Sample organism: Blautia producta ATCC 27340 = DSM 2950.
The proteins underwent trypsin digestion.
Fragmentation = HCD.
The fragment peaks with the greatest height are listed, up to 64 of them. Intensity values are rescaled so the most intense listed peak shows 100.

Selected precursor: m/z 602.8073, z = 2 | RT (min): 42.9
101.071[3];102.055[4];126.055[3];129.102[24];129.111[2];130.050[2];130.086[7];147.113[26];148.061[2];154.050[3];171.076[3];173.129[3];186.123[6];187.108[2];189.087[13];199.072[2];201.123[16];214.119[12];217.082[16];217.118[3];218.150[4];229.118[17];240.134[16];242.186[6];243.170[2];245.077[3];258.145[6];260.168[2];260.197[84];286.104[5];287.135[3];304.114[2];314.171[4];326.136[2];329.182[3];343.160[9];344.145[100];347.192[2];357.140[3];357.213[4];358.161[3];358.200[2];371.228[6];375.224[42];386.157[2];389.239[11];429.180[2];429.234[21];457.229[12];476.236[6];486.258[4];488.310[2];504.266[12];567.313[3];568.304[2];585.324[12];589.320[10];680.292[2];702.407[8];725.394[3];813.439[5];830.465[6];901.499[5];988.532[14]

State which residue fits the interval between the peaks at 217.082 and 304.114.
The peaks are 87.032 apart, matching serine (S) with residue mass 87.032.

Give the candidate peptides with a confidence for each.
1) SESAQIIEEAK - high, 99%

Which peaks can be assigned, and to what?
y1 = 147.113, y2 = 218.150, y3 = 347.192, y4 = 476.236, y5 = 589.320, y6 = 702.407, y7 = 830.465, y8 = 901.499, y9 = 988.532, b2 = 217.082, b3 = 304.114, y1-H2O = 129.102, y1-NH3 = 130.086, y2-NH3 = 201.123, y3-H2O = 329.182, y7-NH3 = 813.439, y9-NH3++ = 486.258, b2-H2O = 199.072, b3-H2O = 286.104, b4-H2O = 357.140, a2 = 189.087, internal SAQ = 287.135, imm(Q) = 101.071, imm(E) = 102.055

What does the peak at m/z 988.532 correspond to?
The signal at m/z 988.532 corresponds to y9, namely the last 9 residues (SAQIIEEAK), charge 1+.

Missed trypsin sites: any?
No, none.